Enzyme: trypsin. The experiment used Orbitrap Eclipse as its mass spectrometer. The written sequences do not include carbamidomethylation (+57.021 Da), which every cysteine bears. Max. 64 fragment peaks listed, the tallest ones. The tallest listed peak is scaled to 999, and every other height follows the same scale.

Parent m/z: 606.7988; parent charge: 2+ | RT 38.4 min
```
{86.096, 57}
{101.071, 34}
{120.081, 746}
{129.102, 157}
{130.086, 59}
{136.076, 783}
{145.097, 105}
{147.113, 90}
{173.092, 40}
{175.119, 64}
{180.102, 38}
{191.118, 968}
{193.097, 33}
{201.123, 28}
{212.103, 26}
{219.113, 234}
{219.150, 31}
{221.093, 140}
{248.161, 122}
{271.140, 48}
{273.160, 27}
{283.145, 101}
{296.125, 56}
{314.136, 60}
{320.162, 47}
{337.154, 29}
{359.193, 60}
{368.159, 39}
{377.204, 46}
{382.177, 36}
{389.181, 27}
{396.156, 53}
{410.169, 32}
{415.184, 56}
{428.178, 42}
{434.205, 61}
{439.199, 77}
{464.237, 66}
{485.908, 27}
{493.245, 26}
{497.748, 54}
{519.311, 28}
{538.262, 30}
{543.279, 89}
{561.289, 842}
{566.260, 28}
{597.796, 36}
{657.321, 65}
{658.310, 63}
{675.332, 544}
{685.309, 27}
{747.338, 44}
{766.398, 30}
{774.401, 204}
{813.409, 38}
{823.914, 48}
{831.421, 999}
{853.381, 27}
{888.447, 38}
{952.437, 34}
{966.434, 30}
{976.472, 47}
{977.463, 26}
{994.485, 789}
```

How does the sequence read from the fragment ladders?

Precursor (2+) at m/z 606.7988: neutral mass 1211.583 Da.

y series, C-terminal end first, starting from the mass of water plus a proton (19.018):
y1 147.113: +128.095 = K
y2 248.161: +101.048 = T
y3 377.204: +129.043 = E
y4 464.237: +87.033 = S
y5 561.289: +97.052 = P
y6 675.332: +114.043 = N
y7 774.401: +99.069 = V
y8 831.421: +57.020 = G
y9 994.485: +163.064 = Y
What remains between the final y ion and the whole peptide (MH+)? 218.11 = a gap consistent with A + F

b ladder (N-terminus first), start = proton (1.007):
b2 219.113: +218.106 = a gap consistent with A + F
b3 382.177: +163.064 = Y
b4 439.199: +57.022 = G
b5 538.262: +99.063 = V

Putting the steps together: [218.106]YGVNPSETK. This is not a full sequence.

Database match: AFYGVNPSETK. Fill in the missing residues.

218.106: AF, 218.106 by calculation
Peptide mass: 1211.582 Da (calculated).

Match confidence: 99%
Peak annotations:
- y1, 147.113
- y2, 248.161
- y3, 377.204
- y4, 464.237
- y5, 561.289
- y6, 675.332
- y7, 774.401
- y8, 831.421
- y9, 994.485
- y9²⁺, 497.748
- b2, 219.113
- b3, 382.177
- b4, 439.199
- b5, 538.262
- y1-H2O, 129.102
- y1-NH3, 130.086
- y3-H2O, 359.193
- y5-H2O, 543.279
- y6-H2O, 657.321
- y6-NH3, 658.310
- y8-H2O, 813.409
- y9-H2O, 976.472
- y9-NH3, 977.463
- a2, 191.118
- parent-H2O²⁺, 597.796
- int YG-CO, 193.097
- int NP, 212.103
- int YG, 221.093
- int GVN, 271.140
- int PSE-H2O, 296.125
- int PSE, 314.136
- int YGV, 320.162
- int FYG, 368.159
- int PSET, 415.184
- int NPSE, 428.178
- int YGVN, 434.205
- imm F, 120.081
- imm Y, 136.076